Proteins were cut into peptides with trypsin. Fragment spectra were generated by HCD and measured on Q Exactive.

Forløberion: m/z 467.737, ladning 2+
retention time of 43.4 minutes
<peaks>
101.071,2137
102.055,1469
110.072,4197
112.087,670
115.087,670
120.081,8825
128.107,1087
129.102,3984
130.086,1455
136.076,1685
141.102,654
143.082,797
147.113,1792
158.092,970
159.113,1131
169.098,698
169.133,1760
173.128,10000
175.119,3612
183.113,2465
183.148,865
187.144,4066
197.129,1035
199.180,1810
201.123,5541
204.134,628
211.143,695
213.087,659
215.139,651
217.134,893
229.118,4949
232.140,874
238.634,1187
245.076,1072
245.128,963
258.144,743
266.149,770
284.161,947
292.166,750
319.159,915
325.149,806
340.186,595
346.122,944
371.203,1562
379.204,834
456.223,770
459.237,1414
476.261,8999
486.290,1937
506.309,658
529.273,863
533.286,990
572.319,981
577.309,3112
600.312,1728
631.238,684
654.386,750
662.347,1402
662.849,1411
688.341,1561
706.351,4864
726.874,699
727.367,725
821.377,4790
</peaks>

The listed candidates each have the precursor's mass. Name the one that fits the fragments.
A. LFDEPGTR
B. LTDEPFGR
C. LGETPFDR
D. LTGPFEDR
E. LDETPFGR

Answer: E
Matching b and y ions: 2 for A, 7 for B, 2 for C, 3 for D and 9 for E.

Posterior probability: 99%
Fragment assignments: immonium E at 102.055, immonium R-NH3 at 112.087, immonium F at 120.081, y1-NH3 at 158.092, y1 at 175.119, a2 at 201.123, int. PF-CO at 217.134, b2 at 229.118, y2 at 232.140, y4++ at 238.634, int. DE at 245.076, int. PF at 245.128, int. DET at 346.122, y3 at 379.204, y4-NH3 at 459.237, y4 at 476.261, y5 at 577.309, y6-H2O at 688.341, y6 at 706.351, y7 at 821.377